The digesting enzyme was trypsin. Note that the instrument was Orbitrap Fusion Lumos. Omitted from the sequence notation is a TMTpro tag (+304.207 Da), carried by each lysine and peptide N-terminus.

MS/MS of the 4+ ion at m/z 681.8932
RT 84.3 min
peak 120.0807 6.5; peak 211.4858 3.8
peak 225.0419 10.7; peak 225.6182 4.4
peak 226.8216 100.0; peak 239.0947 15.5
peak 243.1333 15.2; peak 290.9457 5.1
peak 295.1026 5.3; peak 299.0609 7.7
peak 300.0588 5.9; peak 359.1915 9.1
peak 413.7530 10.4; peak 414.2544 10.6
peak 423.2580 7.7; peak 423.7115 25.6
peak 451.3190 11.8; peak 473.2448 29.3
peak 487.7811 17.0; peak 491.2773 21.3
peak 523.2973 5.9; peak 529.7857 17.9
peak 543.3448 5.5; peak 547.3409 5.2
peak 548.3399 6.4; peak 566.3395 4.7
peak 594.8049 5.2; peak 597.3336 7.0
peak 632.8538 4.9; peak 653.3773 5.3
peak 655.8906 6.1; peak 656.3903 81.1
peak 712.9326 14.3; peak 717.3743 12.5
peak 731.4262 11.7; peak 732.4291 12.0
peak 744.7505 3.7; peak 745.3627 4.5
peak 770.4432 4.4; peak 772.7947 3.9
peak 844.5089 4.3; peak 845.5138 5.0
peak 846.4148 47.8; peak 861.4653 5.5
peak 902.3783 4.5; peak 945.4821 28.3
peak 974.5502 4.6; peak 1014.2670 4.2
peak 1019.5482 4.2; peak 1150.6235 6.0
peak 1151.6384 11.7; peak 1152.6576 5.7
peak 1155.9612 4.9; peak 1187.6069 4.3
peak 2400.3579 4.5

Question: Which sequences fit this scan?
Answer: ADPEEVLELLPEKSDK
ID confidence: very high, 99%

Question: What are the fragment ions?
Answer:
451.3190 → y1+
491.2773 → b2+
543.3448 → y4++
548.3399 → y2-H2O+
653.3773 → y3+
656.3903 → y6++
712.9326 → y7++
717.3743 → b4+
846.4148 → b5+
861.4653 → internal PEKSD
945.4821 → b6+
1187.6069 → b8+

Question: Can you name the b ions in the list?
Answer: b2, b4, b5, b6 and b8.

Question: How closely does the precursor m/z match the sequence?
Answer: Compared with the calculated m/z (681.8926), the error amounts to +0.8 ppm.

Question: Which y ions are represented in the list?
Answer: y1, y3, y4, y6 and y7.

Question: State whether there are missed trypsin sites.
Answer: Uncut after K13; total 1.